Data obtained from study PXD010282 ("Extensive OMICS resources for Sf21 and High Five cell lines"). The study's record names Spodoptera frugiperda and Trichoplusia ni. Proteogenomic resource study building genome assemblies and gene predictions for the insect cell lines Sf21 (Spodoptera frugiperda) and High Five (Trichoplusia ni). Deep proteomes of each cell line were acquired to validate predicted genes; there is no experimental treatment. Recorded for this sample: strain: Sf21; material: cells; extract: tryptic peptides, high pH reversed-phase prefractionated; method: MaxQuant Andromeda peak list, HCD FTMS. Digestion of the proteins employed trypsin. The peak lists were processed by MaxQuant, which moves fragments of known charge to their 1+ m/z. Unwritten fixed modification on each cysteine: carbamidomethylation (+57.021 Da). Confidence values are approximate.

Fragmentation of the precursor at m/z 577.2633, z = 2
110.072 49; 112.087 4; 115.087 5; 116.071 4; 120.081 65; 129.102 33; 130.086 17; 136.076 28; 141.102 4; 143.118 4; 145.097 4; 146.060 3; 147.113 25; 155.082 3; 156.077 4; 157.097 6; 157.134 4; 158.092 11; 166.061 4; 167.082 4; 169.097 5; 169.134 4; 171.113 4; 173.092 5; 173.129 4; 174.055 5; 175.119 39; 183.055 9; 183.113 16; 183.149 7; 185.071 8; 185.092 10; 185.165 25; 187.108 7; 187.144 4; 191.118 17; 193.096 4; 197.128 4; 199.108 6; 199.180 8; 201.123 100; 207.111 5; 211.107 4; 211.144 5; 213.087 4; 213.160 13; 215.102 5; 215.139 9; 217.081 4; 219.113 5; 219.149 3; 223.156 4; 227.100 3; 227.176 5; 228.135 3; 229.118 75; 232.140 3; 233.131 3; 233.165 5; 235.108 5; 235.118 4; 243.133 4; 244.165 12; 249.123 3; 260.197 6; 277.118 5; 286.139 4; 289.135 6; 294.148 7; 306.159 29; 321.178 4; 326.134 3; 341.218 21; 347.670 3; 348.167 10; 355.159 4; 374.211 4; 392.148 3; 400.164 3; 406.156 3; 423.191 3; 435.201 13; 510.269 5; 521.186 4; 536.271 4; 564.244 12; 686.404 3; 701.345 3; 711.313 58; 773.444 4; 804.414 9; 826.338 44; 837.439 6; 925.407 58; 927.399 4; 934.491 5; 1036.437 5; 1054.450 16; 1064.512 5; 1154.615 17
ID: VEVDFEEMR (99%)
Chemical formula: C49H76N12O18S | Bonds covered: 8 of 8 | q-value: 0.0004 | Order not shown by the fragments: none
Assigned peaks:
201.12,a2
229.12,b2
120.08,imm(F)
711.31,y5
925.41,y7
826.34,y6
175.12,y1
306.16,y2
1054.45,y8
435.20,y3
564.24,y4
158.09,y1-NH3
187.11,internal VD-CO
289.14,y2-NH3
1036.44,y8-H2O
277.12,internal FE
215.10,internal VD
211.11,b2-H2O
112.09,imm(R-NH3)
521.19,internal DFEE
392.15,internal DFE
249.12,internal FE-CO